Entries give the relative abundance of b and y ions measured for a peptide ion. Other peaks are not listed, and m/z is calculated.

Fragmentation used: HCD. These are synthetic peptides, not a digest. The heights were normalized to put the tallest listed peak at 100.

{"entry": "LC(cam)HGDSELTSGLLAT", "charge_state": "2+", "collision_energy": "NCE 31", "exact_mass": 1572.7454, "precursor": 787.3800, "moz": [120.066, 191.103, 274.122, 304.187, 400.156, 411.181, 456.698, 468.202, 507.221, 550.737, 579.248, 583.229, 635.790, 670.261, 692.332, 799.304, 912.388, 1013.436, 1100.468, 1157.489, 1163.579, 1270.573, 1383.657], "relInt": [11, 18, 3, 4, 1, 10, 5, 3, 13, 3, 35, 11, 21, 6, 6, 28, 39, 16, 7, 100, 1, 90, 12], "annotation": ["y1", "y2", "b2", "y3", "b7(2+)", "b3", "b8(2+)", "b4", "b9(2+)", "b10(2+)", "b11(2+)", "b5", "b12(2+)", "b6", "b13(2+)", "b7", "b8", "b9", "b10", "b11", "y12", "b12", "b13"]}

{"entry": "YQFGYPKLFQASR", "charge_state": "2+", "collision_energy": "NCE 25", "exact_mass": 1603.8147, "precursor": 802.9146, "moz": [175.119, 262.151, 292.129, 333.188, 439.198, 461.247, 473.777, 496.219, 555.309, 583.819, 608.315, 657.354, 659.282, 721.383, 721.399, 849.494, 884.430, 946.547, 997.514, 1109.610, 1144.583, 1166.632, 1313.700], "relInt": [4, 2, 40, 2, 8, 6, 6, 9, 2, 9, 10, 55, 19, 19, 19, 4, 1, 100, 5, 8, 3, 20, 30], "annotation": ["y1", "y2", "b2", "y3", "b3", "y4", "y8(2+)", "b4", "y9(2+)", "y10(2+)", "y5", "y11(2+)", "b5", "y12(2+)", "y6", "y7", "b7", "y8", "b8", "y9", "b9", "y10", "y11"]}

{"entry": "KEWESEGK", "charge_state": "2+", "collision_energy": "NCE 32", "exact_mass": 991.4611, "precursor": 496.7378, "moz": [147.113, 204.134, 258.145, 420.209, 735.331, 846.363, 864.373], "relInt": [100, 67, 17, 41, 92, 25, 80], "annotation": ["y1", "y2", "b2", "y4", "y6", "b7", "y7"]}

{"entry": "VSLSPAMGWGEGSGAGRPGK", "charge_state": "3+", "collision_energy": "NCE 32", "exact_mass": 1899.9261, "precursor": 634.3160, "moz": [147.113, 187.108, 204.134, 293.177, 300.192, 301.187, 321.688, 365.204, 387.224, 393.714, 457.288, 458.236, 486.746, 514.310, 579.786, 585.347, 608.297, 642.368, 673.817, 709.336, 743.376, 757.862, 786.422, 801.378, 849.407, 857.920, 901.436, 915.464, 972.486, 1158.565, 1215.587, 1346.627, 1417.664, 1514.717], "relInt": [3, 23, 1, 1, 3, 12, 3, 3, 8, 4, 1, 1, 4, 11, 6, 5, 12, 19, 22, 10, 2, 100, 30, 38, 1, 7, 11, 10, 41, 12, 28, 8, 4, 3], "annotation": ["y1", "b2", "y2", "y6(2+)", "b3", "y3", "y7(2+)", "y8(2+)", "b4", "y9(2+)", "y4", "y10(2+)", "y11(2+)", "y5", "y12(2+)", "y6", "y13(2+)", "y7", "y14(2+)", "y15(2+)", "b8", "y16(2+)", "y9", "y17(2+)", "b18(2+)", "y18(2+)", "y19(2+)", "y10", "y11", "y12", "y13", "y14", "y15", "y16"]}